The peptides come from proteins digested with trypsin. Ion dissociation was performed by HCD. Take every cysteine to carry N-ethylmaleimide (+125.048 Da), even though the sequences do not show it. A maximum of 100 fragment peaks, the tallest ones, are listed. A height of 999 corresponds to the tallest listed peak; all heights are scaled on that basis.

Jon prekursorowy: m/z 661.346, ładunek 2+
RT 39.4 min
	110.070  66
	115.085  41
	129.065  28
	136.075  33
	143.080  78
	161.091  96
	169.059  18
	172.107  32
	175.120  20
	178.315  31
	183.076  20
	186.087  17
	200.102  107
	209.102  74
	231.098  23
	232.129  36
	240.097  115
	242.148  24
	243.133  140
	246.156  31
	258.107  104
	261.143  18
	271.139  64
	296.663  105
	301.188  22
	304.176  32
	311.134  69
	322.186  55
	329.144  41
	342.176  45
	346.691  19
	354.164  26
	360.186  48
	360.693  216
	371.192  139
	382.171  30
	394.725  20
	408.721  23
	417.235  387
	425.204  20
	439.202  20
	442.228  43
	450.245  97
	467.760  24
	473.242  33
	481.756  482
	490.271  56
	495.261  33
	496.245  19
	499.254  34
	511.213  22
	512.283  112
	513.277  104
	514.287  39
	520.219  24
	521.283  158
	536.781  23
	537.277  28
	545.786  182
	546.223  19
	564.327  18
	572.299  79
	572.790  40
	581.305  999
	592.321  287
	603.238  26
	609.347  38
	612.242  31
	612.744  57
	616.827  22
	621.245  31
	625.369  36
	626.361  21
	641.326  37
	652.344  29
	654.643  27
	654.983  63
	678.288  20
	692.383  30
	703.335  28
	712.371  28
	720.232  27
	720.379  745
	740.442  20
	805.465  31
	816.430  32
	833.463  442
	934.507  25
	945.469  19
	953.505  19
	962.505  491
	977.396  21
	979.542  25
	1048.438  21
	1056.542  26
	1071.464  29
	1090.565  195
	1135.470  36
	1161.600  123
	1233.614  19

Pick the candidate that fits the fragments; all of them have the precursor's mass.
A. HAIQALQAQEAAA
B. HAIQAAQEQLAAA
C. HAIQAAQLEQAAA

C (HAIQAAQLEQAAA).

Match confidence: 99%
Explained peaks:
581.305	b11 2+
720.379	b7
962.505	b9
481.756	b9 2+
833.463	b8
417.235	b8 2+
592.321	b6
360.693	b7 2+
1090.565	b10
545.786	b10 2+
521.283	b5
243.133	LE internal
371.192	QLE internal
1161.600	b11
240.097	EQ-H2O internal
200.102	QA internal
296.663	b6 2+
258.107	EQ internal
450.245	b4
161.091	y2
572.299	b11-H2O 2+
143.080	y2-H2O
209.102	b2
311.134	EQA-H2O internal
110.070	immonium H
271.139	QAA internal
322.186	b3
360.186	y4
342.176	y4-H2O
442.228	AQLE internal
329.144	EQA internal
572.790	b11-NH3 2+
232.129	y3
499.254	QLEQ internal
473.242	b9-NH3 2+
304.176	b3-H2O
816.430	b8-NH3
172.107	QA-CO internal
805.465	a8
692.383	a7
652.344	precursor-H2O 2+
537.277	b10-NH3 2+
934.507	a9
242.148	IQ internal
536.781	b10-H2O 2+
408.721	b8-NH3 2+
616.827	b12 2+
564.327	a6